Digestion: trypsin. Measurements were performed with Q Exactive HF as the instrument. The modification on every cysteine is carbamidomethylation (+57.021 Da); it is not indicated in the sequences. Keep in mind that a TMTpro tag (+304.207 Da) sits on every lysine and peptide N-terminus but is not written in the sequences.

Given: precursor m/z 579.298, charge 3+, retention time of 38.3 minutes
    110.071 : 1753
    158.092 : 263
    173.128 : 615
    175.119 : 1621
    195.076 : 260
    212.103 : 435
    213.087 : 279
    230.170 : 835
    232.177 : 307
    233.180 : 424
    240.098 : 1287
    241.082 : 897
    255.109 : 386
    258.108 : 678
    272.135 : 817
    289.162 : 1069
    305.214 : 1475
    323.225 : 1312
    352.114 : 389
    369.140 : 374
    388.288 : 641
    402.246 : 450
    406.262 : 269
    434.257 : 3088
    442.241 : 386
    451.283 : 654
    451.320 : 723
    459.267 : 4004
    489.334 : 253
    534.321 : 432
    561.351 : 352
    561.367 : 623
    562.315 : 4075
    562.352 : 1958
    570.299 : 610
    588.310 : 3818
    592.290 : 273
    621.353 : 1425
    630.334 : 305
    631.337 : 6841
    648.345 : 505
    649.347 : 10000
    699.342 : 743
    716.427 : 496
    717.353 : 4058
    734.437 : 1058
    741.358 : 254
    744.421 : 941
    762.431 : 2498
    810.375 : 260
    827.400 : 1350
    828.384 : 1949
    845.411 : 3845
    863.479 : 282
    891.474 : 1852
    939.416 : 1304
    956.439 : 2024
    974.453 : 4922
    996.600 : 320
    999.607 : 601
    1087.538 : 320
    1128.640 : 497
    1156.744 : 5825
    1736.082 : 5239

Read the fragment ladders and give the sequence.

The precursor has m/z 579.298 and charge 3+, which gives a neutral mass of 1734.872 Da.

The y series is read from the C-terminus and starts from water plus a proton (19.018):
y1 175.119: +156.101 = R
y2 289.162: +114.043 = N
y3 402.246: +113.084 = L/I
y4 459.267: +57.021 = G
y5 588.310: +129.043 = E
y6 717.353: +129.043 = E
y7 845.411: +128.058 = Q
y8 974.453: +129.042 = E
y9 1087.538: +113.085 = L/I
Between the last y ion and the whole peptide (MH+): 648.34 = a gap of unknown composition

b ions, from the N-terminus, starting at a proton (1.007):
b1 434.257: +433.250 = E with the terminal +304.21
b2 562.315: +128.058 = Q
b3 649.347: +87.032 = S
b4 762.431: +113.084 = L/I
b5 891.474: +129.043 = E

Answer: the peptide is EQSIEQEEGLNR, with calculated mass 1734.871 Da. These steps cannot tell L from I.

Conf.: near certain, 99%
What each peak is: b(3) 649.35; b(3)-18 631.34; y(8) 974.45; b(2) 562.32; y(6) 717.35; y(4) 459.27; y(7) 845.41; y(5) 588.31; b(1) 434.26; b(4) 762.43; y(8)-18 956.44; y(7)-17 828.38; b(5) 891.47; y(1) 175.12; cleaved tag 305.21; a(3) 621.35; y(7)-18 827.40; internal EQ-18 240.10; y(2) 289.16; a(4) 734.44; b(4)-18 744.42; y(2)-17 272.14; y(6)-18 699.34; internal EQ 258.11; y(5)-18 570.30; y(3) 402.25; a(2) 534.32; y(4)-17 442.24; y(9) 1087.54; a(5) 863.48; a(1) 406.26; y(1)-17 158.09